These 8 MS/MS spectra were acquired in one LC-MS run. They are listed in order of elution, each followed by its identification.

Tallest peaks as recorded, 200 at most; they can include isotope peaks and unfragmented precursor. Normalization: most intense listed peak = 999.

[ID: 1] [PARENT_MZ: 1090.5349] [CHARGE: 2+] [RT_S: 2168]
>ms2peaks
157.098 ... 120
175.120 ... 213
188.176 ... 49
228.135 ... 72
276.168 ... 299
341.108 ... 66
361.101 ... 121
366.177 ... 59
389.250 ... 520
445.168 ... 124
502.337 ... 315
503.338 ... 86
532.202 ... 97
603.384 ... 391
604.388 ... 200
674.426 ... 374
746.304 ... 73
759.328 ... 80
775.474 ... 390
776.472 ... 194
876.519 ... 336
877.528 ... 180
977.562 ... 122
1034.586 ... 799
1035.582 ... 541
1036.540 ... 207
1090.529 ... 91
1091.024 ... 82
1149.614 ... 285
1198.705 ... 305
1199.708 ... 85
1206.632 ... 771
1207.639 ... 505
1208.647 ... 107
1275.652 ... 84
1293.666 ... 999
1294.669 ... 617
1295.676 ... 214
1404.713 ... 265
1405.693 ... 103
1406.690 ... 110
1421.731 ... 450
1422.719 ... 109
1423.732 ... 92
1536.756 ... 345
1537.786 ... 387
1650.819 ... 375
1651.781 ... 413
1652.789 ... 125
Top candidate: GVASSQNDQSGDGTTTATILTR [almost certain]
Annotation: 157.098 is b2, 175.120 is y1, 228.135 is b3, 276.168 is y2, 389.250 is y3, 445.168 is int(SQND), 502.337 is y4, 503.338 is y4 iso1, 603.384 is y5, 604.388 is y5 iso1, 674.426 is y6, 759.328 is b8, 775.474 is y7, 776.472 is y7 iso1, 876.519 is y8, 877.528 is y8 iso1, 977.562 is y9, 1034.586 is y10, 1035.582 is y10 iso1, 1090.529 is precursor^2+, 1091.024 is precursor^2+ iso1, 1149.614 is y11, 1206.632 is y12, 1207.639 is y12 iso1, 1208.647 is y12 iso2, 1275.652 is y13-H2O, 1293.666 is y13, 1294.669 is y13 iso1, 1295.676 is y13 iso2, 1404.713 is y14-NH3, 1421.731 is y14, 1536.756 is y15

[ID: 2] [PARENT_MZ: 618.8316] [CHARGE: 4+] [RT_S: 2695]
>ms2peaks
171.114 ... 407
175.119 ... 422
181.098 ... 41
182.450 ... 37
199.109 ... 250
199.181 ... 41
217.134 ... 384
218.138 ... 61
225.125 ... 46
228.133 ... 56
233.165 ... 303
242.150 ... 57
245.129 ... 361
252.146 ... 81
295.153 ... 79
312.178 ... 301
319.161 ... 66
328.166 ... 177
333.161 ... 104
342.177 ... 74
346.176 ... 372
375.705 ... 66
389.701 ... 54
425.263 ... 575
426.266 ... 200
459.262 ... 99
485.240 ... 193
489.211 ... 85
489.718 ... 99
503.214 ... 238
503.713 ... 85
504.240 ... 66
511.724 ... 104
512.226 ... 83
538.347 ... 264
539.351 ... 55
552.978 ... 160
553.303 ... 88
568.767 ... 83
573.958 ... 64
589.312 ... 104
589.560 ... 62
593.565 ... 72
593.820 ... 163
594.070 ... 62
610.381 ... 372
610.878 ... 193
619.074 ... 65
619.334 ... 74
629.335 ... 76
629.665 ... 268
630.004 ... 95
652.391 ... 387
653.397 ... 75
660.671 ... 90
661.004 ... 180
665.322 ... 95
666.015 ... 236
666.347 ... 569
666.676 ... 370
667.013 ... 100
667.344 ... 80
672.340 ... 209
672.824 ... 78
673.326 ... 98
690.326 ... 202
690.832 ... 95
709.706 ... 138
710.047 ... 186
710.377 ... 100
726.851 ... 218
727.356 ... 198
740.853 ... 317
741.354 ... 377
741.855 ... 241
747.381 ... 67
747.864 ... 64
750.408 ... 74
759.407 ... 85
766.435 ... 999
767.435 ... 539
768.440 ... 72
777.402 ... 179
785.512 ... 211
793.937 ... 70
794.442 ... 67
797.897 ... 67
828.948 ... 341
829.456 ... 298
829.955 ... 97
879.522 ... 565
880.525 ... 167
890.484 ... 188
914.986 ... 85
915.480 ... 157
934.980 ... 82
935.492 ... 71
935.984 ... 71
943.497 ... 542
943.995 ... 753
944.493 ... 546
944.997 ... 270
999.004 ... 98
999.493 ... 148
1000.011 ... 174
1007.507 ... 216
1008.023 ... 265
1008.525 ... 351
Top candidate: TPFLQGGDAGNREHLINNLIHR [almost certain]
Annotation: 171.114 is a2, 175.119 is y1, 181.098 is b2-H2O, 199.109 is b2, 217.134 is int(PF-CO), 218.138 is int(PF-CO) iso1, 228.133 is int(IN), 242.150 is int(LQ), 245.129 is int(PF), 295.153 is y2-NH3, 312.178 is y2, 328.166 is b3-H2O, 342.177 is int(INN), 346.176 is b3, 425.263 is y3, 426.266 is y3 iso1, 459.262 is b4, 538.347 is y4, 539.351 is y4 iso1, 552.978 is y14^3+, 593.565 is y21^4+, 593.820 is y21^4+ iso1, 594.070 is y21^4+ iso2, 629.335 is y17^3+, 652.391 is y5, 653.397 is y5 iso1, 709.706 is y19^3+, 710.047 is y19^3+ iso1, 710.377 is y19^3+ iso2, 740.853 is b14^2+, 741.354 is b14^2+ iso1, 741.855 is b14^2+ iso2, 766.435 is y6, 767.435 is y6 iso1, 768.440 is y6 iso2, 828.948 is y14^2+, 829.456 is y14^2+ iso1, 829.955 is y14^2+ iso2, 879.522 is y7, 880.525 is y7 iso1, 914.986 is y16^2+, 915.480 is y16^2+ iso1, 934.980 is y17-NH3^2+, 943.497 is y17^2+, 943.995 is y17^2+ iso1, 944.493 is y17^2+ iso2, 944.997 is y17^2+ iso3, 999.004 is y18-NH3^2+, 1007.507 is y18^2+

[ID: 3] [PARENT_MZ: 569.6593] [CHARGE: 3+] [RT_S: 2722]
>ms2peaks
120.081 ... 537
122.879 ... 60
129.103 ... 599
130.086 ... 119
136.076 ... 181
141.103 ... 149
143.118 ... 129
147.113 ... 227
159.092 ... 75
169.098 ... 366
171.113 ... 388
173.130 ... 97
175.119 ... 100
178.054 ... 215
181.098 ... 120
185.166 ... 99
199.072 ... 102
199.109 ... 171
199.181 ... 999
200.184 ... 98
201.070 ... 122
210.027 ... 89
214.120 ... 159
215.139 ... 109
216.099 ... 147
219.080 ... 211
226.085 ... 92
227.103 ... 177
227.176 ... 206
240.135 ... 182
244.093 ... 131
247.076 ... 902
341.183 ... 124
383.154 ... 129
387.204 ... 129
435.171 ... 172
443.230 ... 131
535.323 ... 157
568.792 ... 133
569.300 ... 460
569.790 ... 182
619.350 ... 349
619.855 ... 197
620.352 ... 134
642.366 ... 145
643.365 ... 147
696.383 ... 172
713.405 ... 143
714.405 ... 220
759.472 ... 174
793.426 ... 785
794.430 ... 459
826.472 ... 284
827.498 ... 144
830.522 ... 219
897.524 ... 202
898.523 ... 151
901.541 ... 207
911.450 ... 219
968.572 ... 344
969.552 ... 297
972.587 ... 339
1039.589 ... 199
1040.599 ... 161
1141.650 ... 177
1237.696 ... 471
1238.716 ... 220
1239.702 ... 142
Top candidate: IINEPTAAALAYGFKK [almost certain]
Annotation: 120.081 is imm(F), 129.103 is y1-H2O, 130.086 is y1-NH3, 136.076 is imm(Y), 147.113 is y1, 199.181 is a2, 200.184 is a2 iso1, 214.120 is int(AAA), 227.176 is b2, 341.183 is int(PTAA), 619.350 is y12^2+, 619.855 is y12^2+ iso1, 620.352 is y12^2+ iso2, 642.366 is y5, 696.383 is y6-NH3, 713.405 is y6, 793.426 is b8-NH3, 794.430 is b8-NH3 iso1, 826.472 is y7, 897.524 is y8, 898.523 is y8 iso1, 968.572 is y9, 1039.589 is y10, 1040.599 is y10 iso1, 1237.696 is y12

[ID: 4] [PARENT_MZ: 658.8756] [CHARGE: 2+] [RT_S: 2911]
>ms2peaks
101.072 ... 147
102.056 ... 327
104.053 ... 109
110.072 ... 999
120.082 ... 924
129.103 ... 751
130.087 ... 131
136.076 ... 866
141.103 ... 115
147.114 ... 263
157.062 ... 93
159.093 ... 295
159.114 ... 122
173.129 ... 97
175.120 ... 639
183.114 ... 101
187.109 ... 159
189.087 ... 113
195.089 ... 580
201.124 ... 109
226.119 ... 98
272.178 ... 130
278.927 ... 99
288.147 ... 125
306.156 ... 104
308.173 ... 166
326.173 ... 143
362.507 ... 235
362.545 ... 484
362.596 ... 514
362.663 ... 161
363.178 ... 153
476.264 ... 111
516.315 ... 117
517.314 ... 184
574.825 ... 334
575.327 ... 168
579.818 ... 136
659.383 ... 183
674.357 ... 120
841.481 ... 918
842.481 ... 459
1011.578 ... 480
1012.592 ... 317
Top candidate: APHGIPLDLLDR [almost certain]
Annotation: 110.072 is imm(H), 141.103 is a2, 175.120 is y1, 288.147 is b3-H2O, 306.156 is b3, 308.173 is int(HGI), 326.173 is int(PLD), 363.178 is b4, 476.264 is b5, 516.315 is y4, 574.825 is y10^2+, 575.327 is y10^2+ iso1, 841.481 is y7, 842.481 is y7 iso1, 1011.578 is y9

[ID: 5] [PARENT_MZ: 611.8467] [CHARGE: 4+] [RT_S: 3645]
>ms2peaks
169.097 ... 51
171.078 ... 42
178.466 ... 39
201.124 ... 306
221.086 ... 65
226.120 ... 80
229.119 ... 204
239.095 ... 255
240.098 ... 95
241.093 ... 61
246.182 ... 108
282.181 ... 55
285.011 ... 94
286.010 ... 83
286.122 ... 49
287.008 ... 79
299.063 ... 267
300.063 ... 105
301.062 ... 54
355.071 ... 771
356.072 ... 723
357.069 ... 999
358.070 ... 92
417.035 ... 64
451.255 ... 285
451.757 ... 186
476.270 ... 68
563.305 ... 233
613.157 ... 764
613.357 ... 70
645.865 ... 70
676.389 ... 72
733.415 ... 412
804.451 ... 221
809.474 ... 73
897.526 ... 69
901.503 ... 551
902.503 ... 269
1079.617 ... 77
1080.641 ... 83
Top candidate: VETGIIKPGMVVTFAPAGLSTEVK [highly likely]
Annotation: 169.097 is int(AP), 201.124 is a2, 226.120 is int(PAG), 229.119 is b2, 246.182 is y2, 286.122 is int(PGM), 451.255 is y9^2+, 451.757 is y9^2+ iso1, 476.270 is y4, 563.305 is y5, 676.389 is y6, 733.415 is y7, 804.451 is y8, 901.503 is y9, 902.503 is y9 iso1

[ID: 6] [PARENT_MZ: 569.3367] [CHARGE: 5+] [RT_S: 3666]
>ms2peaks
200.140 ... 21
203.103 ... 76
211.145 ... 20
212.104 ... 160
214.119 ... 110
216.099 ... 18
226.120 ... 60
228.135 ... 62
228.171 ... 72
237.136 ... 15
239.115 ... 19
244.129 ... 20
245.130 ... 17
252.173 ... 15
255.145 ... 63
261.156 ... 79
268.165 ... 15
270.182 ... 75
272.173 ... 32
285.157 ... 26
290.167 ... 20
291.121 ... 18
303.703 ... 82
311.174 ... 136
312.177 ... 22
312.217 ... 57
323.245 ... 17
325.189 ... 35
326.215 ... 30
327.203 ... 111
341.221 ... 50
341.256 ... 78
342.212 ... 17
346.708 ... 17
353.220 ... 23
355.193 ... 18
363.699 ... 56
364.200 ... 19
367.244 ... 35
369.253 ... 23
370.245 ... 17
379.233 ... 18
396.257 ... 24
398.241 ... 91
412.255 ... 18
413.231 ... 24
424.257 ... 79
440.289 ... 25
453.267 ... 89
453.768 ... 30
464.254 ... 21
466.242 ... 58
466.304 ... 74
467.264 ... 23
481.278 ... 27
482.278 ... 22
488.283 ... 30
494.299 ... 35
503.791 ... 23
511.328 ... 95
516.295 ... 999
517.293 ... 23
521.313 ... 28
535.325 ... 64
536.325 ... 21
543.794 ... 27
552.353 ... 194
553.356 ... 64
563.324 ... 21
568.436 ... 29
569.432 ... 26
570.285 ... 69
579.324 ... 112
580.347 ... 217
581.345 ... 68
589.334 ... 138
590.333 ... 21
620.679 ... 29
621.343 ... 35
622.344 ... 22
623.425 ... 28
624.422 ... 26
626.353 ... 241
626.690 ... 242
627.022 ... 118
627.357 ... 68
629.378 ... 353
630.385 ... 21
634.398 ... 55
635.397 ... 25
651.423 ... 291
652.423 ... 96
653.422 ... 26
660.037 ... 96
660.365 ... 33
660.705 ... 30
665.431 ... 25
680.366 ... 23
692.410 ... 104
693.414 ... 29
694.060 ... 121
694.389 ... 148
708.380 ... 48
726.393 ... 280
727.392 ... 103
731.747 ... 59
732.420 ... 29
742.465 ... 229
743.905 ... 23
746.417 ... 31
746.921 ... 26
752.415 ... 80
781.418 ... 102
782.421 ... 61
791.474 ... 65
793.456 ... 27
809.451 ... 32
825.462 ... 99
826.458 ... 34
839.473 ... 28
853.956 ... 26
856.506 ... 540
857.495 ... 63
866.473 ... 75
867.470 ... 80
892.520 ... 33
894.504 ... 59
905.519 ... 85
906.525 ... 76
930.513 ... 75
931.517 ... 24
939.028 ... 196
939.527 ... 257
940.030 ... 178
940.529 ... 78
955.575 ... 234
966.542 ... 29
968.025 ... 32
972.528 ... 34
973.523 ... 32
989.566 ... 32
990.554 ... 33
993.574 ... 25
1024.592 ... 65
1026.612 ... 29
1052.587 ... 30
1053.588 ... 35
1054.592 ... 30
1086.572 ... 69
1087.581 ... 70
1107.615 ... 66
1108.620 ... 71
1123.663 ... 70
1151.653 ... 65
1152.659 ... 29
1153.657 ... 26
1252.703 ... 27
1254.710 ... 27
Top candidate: VKLPNVLTTPIRPDLVNFVHTNLNK [almost certain]
Annotation: 211.145 is b2-NH3, 228.171 is b2, 244.129 is y2-NH3, 261.156 is y2, 268.165 is b5-NH3^2+, 311.174 is int(PNV), 312.177 is int(PNV) iso1, 323.245 is b3-H2O, 325.189 is int(LPN), 326.215 is b6^2+, 327.203 is int(NVL), 341.256 is b3, 363.699 is y6^2+, 364.200 is y6^2+ iso1, 367.244 is int(PIR), 413.231 is y7^2+, 424.257 is int(LPNV), 466.242 is int(HTNL), 482.278 is int(IRPD), 488.283 is y4, 535.325 is b5-NH3, 536.325 is b5-NH3 iso1, 543.794 is y9^2+, 552.353 is b5, 553.356 is b5 iso1, 579.324 is int(PIRPD), 589.334 is y5, 590.333 is y5 iso1, 623.425 is a6, 626.353 is y16^3+, 626.690 is y16^3+ iso1, 627.022 is y16^3+ iso2, 627.357 is y16^3+ iso3, 634.398 is b6-NH3, 635.397 is b6-NH3 iso1, 651.423 is b6, 652.423 is b6 iso1, 653.422 is b6 iso2, 660.037 is y17^3+, 660.365 is y17^3+ iso1, 660.705 is y17^3+ iso2, 692.410 is int(PIRPDL), 693.414 is int(PIRPDL) iso1, 708.380 is y6-H2O, 726.393 is y6, 727.392 is y6 iso1, 825.462 is y7, 930.513 is y16-NH3^2+, 939.028 is y16^2+, 939.527 is y16^2+ iso1, 940.030 is y16^2+ iso2, 940.529 is y16^2+ iso3, 972.528 is y8, 973.523 is y8 iso1, 1086.572 is y9, 1087.581 is y9 iso1

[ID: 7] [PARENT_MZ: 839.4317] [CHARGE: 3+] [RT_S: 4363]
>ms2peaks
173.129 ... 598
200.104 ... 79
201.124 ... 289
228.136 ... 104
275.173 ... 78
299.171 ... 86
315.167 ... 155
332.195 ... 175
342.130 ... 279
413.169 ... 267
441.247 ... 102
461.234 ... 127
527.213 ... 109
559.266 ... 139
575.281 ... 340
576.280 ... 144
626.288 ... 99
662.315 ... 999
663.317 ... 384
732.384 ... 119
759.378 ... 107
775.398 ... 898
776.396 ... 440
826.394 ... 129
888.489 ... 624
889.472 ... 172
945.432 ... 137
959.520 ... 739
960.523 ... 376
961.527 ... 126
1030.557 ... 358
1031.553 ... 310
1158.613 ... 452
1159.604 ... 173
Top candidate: SINPDEAVAYGAAVQAAILSNEGGAK [almost certain]
Annotation: 173.129 is a2, 200.104 is int(QA), 201.124 is b2, 228.136 is int(IN), 275.173 is y3, 299.171 is int(AVQ), 315.167 is b3, 332.195 is y4, 342.130 is int(PDE), 413.169 is int(PDEA), 461.234 is y5, 575.281 is y6, 576.280 is y6 iso1, 662.315 is y7, 663.317 is y7 iso1, 775.398 is y8, 776.396 is y8 iso1, 826.394 is b8, 888.489 is y9, 959.520 is y10, 960.523 is y10 iso1, 961.527 is y10 iso2, 1030.557 is y11, 1031.553 is y11 iso1, 1158.613 is y12

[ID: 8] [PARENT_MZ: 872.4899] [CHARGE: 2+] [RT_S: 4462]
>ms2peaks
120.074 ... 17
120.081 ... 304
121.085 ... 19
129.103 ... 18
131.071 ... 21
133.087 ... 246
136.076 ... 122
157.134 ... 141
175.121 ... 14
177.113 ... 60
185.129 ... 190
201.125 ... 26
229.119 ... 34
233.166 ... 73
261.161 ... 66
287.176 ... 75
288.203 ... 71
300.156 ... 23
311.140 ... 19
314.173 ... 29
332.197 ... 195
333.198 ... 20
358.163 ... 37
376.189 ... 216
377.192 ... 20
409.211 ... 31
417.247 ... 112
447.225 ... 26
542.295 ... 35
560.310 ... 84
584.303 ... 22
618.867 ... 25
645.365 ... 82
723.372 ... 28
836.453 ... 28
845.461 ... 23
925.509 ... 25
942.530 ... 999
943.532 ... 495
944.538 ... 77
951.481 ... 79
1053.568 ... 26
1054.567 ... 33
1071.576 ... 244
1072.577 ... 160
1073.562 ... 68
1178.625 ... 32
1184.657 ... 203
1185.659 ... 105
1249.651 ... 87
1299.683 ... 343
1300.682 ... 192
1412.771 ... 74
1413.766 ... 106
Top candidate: AIFLDLEPTVIDEIR [almost certain]
Annotation: 120.081 is imm(F), 121.085 is imm(F) iso1, 157.134 is a2, 175.121 is y1, 185.129 is b2, 201.125 is int(TV), 229.119 is int(LD), 233.166 is int(IF-CO), 261.161 is int(IF), 288.203 is y2, 332.197 is b3, 333.198 is b3 iso1, 358.163 is int(DLE), 376.189 is int(FLD), 377.192 is int(FLD) iso1, 417.247 is y3, 542.295 is b5-H2O, 560.310 is b5, 645.365 is y5, 925.509 is y8-NH3, 942.530 is y8, 943.532 is y8 iso1, 944.538 is y8 iso2, 1053.568 is y9-H2O, 1054.567 is y9-H2O iso1, 1071.576 is y9, 1072.577 is y9 iso1, 1184.657 is y10, 1185.659 is y10 iso1, 1299.683 is y11, 1300.682 is y11 iso1, 1412.771 is y12, 1413.766 is y12 iso1
Probable co-eluting peptide: EGYFANIDINSLFDK, 2+, precursor 873.43. Ions: 409.211 is y3, 723.372 is y6, 836.453 is y7, 951.481 is y8, 1249.651 is y11

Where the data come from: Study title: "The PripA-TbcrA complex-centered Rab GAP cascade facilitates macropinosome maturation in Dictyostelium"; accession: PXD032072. The specimen is from Dictyostelium discoideum. Proteins were subjected to digestion with trypsin. Acquired on Q Exactive with HCD.